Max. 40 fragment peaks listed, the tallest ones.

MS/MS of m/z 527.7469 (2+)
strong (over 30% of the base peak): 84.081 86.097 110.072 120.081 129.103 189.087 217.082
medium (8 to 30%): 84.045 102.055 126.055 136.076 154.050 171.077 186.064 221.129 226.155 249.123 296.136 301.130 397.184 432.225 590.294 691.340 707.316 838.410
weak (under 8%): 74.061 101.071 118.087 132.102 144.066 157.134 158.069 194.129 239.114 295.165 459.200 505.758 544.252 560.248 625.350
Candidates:
* SEFTGTHYI, 0.99
Calculated monoisotopic mass: 1053.4767 Da; Backbone bonds with an ion: 6 of 8; Species: Homo sapiens; Measured neutral mass: 1053.479 Da
Fragment matches:
74.061  imm(T)
84.045  imm(E-H2O)
86.097  imm(L/I)
102.055  imm(E)
110.072  imm(H)
120.081  imm(F)
132.102  y1
136.076  imm(Y)
189.087  a2
217.082  b2
221.129  int(FT-CO)
239.114  int(TH)
249.123  int(FT)
295.165  y2
296.136  int(GTH)
301.130  int(HY)
397.184  int(TGTH)
432.225  y3
459.200  int(GTHY)
590.294  y5
691.340  y6
838.410  y7

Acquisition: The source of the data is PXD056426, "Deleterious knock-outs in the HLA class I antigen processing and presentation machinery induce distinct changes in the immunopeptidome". The specimen is from Homo sapiens. Experimental condition: strain: HAP1; material: cultured cells; extract: HLA class I immunopeptides (W6/32 immunoprecipitation). Digestion enzyme: none used. Mass spectrometer: Q Exactive HF. Fragmentation method: HCD.